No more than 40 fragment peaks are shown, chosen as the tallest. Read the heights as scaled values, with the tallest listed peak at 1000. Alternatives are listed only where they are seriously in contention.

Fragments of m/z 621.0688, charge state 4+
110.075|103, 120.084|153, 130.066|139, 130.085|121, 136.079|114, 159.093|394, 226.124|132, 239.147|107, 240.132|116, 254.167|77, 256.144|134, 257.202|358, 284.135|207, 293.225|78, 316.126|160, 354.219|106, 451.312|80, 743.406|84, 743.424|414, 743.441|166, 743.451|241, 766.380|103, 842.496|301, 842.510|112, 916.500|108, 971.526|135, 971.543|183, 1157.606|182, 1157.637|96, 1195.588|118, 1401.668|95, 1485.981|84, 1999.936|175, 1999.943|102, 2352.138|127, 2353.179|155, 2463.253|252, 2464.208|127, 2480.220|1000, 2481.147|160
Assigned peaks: 159.093: imm. W; 971.543: y8; 743.441: y6; 2353.179: y18; 130.085: y1-NH3; 1195.588: b9; 842.510: y7; 354.219: b3; 1999.943: y15; 1157.637: y9
Call: KPQKPWWEDEWEVPRETLK
How sure: 0.90
PTMs: none
Molecular formula: C116H169N29O32
Calculated monoisotopic mass: 2480.2488 Da
Precursor error: -1.1 ppm
Protein: Tyrosine-protein kinase Lck (LCK, P06239)
Neutral mass: 2480.246 Da

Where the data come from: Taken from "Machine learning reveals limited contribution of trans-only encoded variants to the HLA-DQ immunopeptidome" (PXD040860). Species: Homo sapiens. The sample: run type: fraction series; strain: IHW09084; material: HLA-homozygous B lymphoblastoid cells; medium: RPMI with 15% fetal bovine serum and sodium pyruvate; extract: HLA-DQ-bound peptides (SPVL3 antibody affinity eluate); fraction: RP-HPLC fraction 23. Keep in mind that nobody digested this sample with a protease before measuring it. Measured on TripleTOF 5600.